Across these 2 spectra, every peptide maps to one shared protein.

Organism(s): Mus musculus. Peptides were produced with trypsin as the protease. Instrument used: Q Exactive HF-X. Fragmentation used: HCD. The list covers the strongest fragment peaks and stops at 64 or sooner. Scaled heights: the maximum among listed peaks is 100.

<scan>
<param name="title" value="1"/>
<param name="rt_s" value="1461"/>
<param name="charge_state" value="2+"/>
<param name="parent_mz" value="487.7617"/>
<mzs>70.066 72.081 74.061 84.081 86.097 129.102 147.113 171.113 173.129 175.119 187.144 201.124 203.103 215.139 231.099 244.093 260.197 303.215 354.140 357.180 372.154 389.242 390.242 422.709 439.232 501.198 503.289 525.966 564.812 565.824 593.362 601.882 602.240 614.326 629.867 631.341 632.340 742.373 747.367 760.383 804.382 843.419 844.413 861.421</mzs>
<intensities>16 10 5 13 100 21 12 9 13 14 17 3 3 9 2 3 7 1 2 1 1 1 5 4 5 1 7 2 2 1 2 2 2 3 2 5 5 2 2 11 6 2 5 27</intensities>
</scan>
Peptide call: ITEQNELK (confidence 0.99)
Labelled peaks:
147.113 y1
260.197 y2
389.242 y3
631.341 y5
760.383 y6
215.139 b2
129.102 y1-H2O
742.373 y6-H2O
843.419 y7-H2O
844.413 y7-NH3
422.709 y7-NH3++
187.144 a2
203.103 TE-CO internal
231.099 TE internal
244.093 NE internal
354.140 EQN-H2O internal
357.180 NEL internal
372.154 EQN internal
501.198 EQNE internal
74.061 Imm-T
84.081 Imm-K-NH3
86.097 Imm-L/I

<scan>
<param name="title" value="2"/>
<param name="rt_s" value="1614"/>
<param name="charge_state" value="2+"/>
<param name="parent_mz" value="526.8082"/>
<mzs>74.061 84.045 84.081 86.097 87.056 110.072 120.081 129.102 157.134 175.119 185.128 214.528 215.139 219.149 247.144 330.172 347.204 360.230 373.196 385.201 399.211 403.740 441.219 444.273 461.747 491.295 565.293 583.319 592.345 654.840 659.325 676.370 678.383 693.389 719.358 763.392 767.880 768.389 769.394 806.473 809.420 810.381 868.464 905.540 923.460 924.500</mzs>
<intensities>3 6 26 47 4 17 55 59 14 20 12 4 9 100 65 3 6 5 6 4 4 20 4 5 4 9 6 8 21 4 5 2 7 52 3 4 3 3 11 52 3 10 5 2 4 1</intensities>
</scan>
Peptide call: FVITTTSRK (confidence 0.99)
Labelled peaks:
491.295 y4
592.345 y5
693.389 y6
806.473 y7
403.740 y7++
905.540 y8
247.144 b2
360.230 b3
129.102 y1-H2O
676.370 y6-NH3
444.273 y8-H2O++
219.149 a2
215.139 IT internal
74.061 Imm-T
84.081 Imm-K-NH3
86.097 Imm-L/I
120.081 Imm-F

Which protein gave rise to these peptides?
Structural maintenance of chromosomes flexible hinge domain-containing protein 1 (Smchd1, Q6P5D8).